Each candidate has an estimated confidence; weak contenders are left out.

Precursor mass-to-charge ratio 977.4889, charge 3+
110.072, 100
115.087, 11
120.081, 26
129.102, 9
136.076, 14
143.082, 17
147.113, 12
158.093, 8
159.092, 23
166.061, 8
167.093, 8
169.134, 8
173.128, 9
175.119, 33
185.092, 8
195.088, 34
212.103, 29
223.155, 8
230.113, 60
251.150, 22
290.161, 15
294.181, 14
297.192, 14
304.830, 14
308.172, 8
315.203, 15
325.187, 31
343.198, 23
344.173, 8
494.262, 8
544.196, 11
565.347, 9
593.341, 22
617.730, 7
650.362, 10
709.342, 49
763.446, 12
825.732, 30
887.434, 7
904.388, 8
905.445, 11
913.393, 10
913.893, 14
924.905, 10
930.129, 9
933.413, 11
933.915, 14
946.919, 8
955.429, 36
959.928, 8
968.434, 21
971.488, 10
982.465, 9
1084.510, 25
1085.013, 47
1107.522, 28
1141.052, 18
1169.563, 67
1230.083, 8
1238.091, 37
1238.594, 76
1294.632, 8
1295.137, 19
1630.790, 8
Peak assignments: 175.119 = y1+ | 709.342 = y6+ | 1107.522 = y10+ | 982.465 = y17++ | 1084.510 = y19++ | 1141.052 = y20++ | 1169.563 = y21++ | 1238.091 = y22++ | 1294.632 = y23++ | 930.129 = y25+++ | 143.082 = b2+ | 230.113 = b3+ | 343.198 = b4+ | 593.341 = b6+ | 650.362 = b7+ | 763.446 = b8+ | 158.093 = y1-NH3+ | 344.173 = y2-NH3+ | 212.103 = b3-H2O+ | 325.187 = b4-H2O+ | 115.087 = a2+ | 315.203 = a4+ | 565.347 = a6+ | 971.488 = precursor-H2O+++ | 167.093 = int HG-CO | 195.088 = int HG | 223.155 = int LH-CO | 251.150 = int LH | 308.172 = int LHG | 110.072 = immonium H | 120.081 = immonium F | 159.092 = immonium W | 1085.013 = y19++ 13C | 1238.594 = y22++ 13C | 1295.137 = y23++ 13C
Candidate peptides:
1) AASLLHGLGFSNEQLERPVSDFSGGWR (90%)
Mods: none | Precursor error: -0.8 ppm | Share of listed intensity explained: 72% | Bonds covered: 11 of 26 | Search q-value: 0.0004 | Source protein: Probable ATP-binding protein YheS (yheS, P63390) | Protein positions: 129-155 | Protein's organism: Escherichia coli | Precursor neutral mass: 2929.445 Da | Order not shown by the fragments: G9-F10, S11-R17, P18-D21, F22-W26

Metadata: The origin of the sample is Escherichia coli. Cleavage enzyme: trypsin. Measured on Q Exactive.